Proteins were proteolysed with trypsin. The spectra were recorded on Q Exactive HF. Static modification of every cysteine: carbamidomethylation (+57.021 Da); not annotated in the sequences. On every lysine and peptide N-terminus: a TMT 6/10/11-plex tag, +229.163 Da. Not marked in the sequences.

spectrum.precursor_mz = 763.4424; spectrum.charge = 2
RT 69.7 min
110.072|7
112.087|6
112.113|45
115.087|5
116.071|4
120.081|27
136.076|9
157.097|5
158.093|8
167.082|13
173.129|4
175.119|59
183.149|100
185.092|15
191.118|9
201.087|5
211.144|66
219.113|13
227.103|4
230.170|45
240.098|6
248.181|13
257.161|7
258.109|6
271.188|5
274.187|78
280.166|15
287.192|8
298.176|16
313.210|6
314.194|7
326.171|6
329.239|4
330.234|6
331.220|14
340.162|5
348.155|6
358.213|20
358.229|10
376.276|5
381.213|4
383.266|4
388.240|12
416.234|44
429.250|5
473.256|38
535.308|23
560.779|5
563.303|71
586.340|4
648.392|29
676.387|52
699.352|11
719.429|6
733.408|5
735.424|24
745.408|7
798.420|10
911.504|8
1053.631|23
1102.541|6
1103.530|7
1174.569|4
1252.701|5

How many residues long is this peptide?
Length: 11 residues.

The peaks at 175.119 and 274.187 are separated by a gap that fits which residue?
The step is 99.068; valine (V) has residue mass 99.068 and matches it.

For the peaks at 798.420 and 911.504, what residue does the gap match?
It works out to 113.084, which fits leucine or isoleucine (L/I) (residue mass 113.084).

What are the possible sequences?
QDPEVLLIDVR [99%]

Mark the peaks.
175.119 y1+ +R | 274.187 y2+ +V | 1053.631 y9+ | 358.229 b1+ +Q | 473.256 b2+ +D | 699.352 b4+ +PE | 798.420 b5+ +V | 911.504 b6+ +L | 1252.701 b9+ +LID | 158.093 y1-NH3+ | 257.161 y2-NH3+ | 330.234 a1+ | 326.171 PEV internal | 112.087 immonium R-NH3 | 230.170 cleaved tag

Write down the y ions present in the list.
y1, y2 and y9.

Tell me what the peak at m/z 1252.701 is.
m/z 1252.701 represents b9+, namely the first 9 residues (QDPEVLLID), charge 1+.

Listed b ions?
b1, b2, b4, b5, b6 and b9.

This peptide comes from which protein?
Rhodanese-like (Synpcc7942_0158, Q31RX9), residues 296 to 306; the same sequence is also encoded elsewhere (other genes: 2).